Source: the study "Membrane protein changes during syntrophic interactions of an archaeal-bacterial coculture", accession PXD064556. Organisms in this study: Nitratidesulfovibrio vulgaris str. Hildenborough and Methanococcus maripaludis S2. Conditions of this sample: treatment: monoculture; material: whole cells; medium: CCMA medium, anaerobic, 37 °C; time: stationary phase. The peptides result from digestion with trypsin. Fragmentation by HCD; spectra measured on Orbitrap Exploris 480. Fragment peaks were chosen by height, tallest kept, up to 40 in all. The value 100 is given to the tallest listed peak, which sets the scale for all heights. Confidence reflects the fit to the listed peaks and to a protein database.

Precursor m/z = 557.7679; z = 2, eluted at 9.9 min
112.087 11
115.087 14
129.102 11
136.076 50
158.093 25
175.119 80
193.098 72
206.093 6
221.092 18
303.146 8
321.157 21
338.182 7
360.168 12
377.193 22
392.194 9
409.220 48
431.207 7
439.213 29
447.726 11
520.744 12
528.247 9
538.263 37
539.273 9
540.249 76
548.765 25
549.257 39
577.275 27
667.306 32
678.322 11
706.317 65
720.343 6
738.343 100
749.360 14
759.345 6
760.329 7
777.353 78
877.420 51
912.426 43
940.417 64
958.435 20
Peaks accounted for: 175.119 -> y1+, 338.182 -> y2+, 409.220 -> y3+, 538.263 -> y4+, 667.306 -> y5+, 738.343 -> y6+, 447.726 -> y7++, 221.092 -> b2+, 377.193 -> b3+, 577.275 -> b5+, 706.317 -> b6+, 777.353 -> b7+, 940.417 -> b8+, 158.093 -> y1-NH3+, 321.157 -> y2-NH3+, 392.194 -> y3-NH3+, 877.420 -> y7-NH3+, 439.213 -> y7-NH3++, 520.744 -> y8-NH3++, 360.168 -> b3-NH3+, 431.207 -> b4-NH3+, 759.345 -> b7-H2O+, 760.329 -> b7-NH3+, 193.098 -> a2+, 678.322 -> a6+, 749.360 -> a7+, 912.426 -> a8+, 548.765 -> precursor-H2O++, 549.257 -> precursor-NH3++, 112.087 -> R-NH3 immonium, 136.076 -> Y immonium
Candidate: GYRAEEAYR
Match confidence: 0.99
Molecular formula: C48H71N15O16
Calculated mass: 1113.5203 Da
Precursor error: +0.8 ppm
Bonds covered: 7 of 8
Protein's organism: Methanococcus maripaludis
Precursor neutral mass: 1113.521 Da
Order not fixed by the main ion series: G1-Y2